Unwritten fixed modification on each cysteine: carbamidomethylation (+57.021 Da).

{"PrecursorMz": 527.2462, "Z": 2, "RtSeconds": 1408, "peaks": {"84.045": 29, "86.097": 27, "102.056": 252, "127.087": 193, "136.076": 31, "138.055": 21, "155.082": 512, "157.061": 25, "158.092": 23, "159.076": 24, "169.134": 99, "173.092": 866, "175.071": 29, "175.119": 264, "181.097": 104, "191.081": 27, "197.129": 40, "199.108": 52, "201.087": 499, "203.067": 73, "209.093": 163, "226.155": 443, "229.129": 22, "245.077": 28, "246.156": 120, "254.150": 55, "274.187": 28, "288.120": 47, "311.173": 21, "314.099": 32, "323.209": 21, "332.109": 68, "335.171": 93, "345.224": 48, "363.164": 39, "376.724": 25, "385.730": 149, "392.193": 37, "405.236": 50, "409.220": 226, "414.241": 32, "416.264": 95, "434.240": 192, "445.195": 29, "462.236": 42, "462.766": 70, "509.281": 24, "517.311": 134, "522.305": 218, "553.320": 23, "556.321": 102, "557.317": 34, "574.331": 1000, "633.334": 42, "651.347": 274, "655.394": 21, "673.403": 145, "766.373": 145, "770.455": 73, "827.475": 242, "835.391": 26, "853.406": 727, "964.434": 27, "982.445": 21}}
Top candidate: AESDELYAR (99%)
Modified residues: none | Share of listed intensity explained: 48% | Backbone bonds with an ion: 8 of 8 | Source protein: AB hydrolase-1 domain-containing protein (FRAAL0482, Q0RTE4) | Residues: 171-179 | Measured neutral mass: 1052.478 Da | Order taken from the database: none
Assignments: 84.05 imm E-H2O, 86.10 imm L/I, 102.06 imm E, 136.08 imm Y, 158.09 y1-NH3, 173.09 a2, 175.07 internal SD-CO, 175.12 y1, 201.09 b2, 203.07 internal SD, 229.13 y2-NH3, 245.08 internal DE, 246.16 y2, 288.12 b3, 314.10 internal ESD-H2O, 332.11 internal ESD, 392.19 y3-NH3, 409.22 y3, 445.20 internal SDEL, 522.31 y4, 633.33 y5-H2O, 651.35 y5, 766.37 y6, 835.39 y7-H2O, 853.41 y7, 964.43 y8-H2O, 982.45 y8
Likely interfering peptide: EPGPVGTAAVR (2+, m/z 527.29): 274.19 y2, 345.22 y3, 416.26 y4, 517.31 y5, 574.33 y6, 673.40 y7, 770.46 y8, 827.48 y9

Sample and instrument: Sample origin: Frankia alni ACN14a. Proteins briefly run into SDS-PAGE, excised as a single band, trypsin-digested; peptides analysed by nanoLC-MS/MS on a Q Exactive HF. Sample conditions: strain: ACN14a. Proteins were proteolysed with trypsin.